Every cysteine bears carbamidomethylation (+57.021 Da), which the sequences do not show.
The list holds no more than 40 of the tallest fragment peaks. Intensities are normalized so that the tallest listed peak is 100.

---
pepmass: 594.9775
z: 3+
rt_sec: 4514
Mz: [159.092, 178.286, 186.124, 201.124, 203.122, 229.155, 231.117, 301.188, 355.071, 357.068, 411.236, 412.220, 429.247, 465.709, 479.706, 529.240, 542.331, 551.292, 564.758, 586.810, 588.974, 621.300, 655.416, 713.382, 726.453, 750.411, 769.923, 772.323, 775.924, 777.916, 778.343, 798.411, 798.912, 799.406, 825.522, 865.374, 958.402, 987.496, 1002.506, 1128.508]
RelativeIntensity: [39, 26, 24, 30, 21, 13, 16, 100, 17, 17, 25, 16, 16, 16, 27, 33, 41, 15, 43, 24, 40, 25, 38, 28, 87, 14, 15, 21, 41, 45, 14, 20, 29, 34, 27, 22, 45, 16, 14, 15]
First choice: GKGNVEYWVALIQPGK + an aluminium ion in place of three protons (+23.958 Da) (site open) [90%]
Protein match: Large ribosomal subunit protein uL16 (rplP, P0ADY9)
Position in protein: 85-100
Protein's organism: Escherichia coli
What each peak is:
ion	m/z
y3	301.188
y4	429.247
y5	542.331
y6	655.416
y7	726.453
y8	825.522
y14(2+)	799.406
b2	186.124
b7	772.323
b8	958.402
b8(2+)	479.706
b9(2+)	529.240
b10	1128.508
b10(2+)	564.758
b11(2+)	621.300
y4-H2O	411.236
y4-NH3	412.220
parent-H2O(3+)	588.974
W immonium	159.092

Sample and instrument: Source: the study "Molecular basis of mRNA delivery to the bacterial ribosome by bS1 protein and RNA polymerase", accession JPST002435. The sample was obtained from Escherichia coli. Conditions of this sample: fraction: peptide SEC fraction 10. Proteins were cut into peptides with trypsin. Instrument: Orbitrap Fusion Lumos (fragmentation by HCD).